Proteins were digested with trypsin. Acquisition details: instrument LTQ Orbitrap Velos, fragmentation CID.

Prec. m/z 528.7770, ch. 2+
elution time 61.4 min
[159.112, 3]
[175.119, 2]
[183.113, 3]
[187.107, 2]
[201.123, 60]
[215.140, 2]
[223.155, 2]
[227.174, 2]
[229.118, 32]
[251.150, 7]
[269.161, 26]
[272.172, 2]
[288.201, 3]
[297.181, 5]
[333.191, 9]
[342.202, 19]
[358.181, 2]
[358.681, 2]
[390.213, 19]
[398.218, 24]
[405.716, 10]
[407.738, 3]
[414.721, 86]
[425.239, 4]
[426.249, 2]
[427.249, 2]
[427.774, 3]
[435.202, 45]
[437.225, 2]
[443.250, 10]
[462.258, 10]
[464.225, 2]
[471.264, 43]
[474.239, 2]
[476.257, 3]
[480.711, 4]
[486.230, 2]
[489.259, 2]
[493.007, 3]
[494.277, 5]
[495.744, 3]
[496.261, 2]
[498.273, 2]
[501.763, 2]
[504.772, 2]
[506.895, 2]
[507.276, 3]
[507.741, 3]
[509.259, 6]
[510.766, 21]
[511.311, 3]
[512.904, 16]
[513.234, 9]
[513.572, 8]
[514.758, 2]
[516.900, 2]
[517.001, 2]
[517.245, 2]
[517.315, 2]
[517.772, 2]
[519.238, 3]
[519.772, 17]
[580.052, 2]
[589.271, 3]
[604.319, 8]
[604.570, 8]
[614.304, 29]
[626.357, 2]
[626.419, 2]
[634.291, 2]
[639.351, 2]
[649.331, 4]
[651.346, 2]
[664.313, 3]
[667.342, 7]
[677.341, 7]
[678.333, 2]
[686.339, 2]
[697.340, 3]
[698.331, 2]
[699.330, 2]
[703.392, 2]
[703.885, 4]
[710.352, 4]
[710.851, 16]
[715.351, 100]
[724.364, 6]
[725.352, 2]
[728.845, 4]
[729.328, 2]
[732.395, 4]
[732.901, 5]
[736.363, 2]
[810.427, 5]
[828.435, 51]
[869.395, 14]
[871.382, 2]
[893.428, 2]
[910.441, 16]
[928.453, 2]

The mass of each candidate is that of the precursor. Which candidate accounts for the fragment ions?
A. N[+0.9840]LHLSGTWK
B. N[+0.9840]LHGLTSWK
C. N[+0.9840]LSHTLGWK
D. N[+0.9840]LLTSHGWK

D. Matches among the b and y ions: 7 for A, 7 for B, 9 for C and 14 for D.

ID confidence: 99%
Peak labels: y2 (333.191); y3 (390.213); y5 (614.304); y6 (715.351); y6(2+) (358.181); y7 (828.435); y7(2+) (414.721); y8(2+) (471.264); b2 (229.118); b3 (342.202); b4 (443.250); b6 (667.342); b7 (724.364); b8 (910.441); y4-H2O (509.259); y6-H2O (697.340); y6-NH3 (698.331); y7-H2O (810.427); y7-H2O(2+) (405.716); y8-H2O(2+) (462.258); b4-H2O (425.239); b6-H2O (649.331); a2 (201.123); precursor-H2O(2+) (519.772); LT internal (215.140); LL internal (227.174)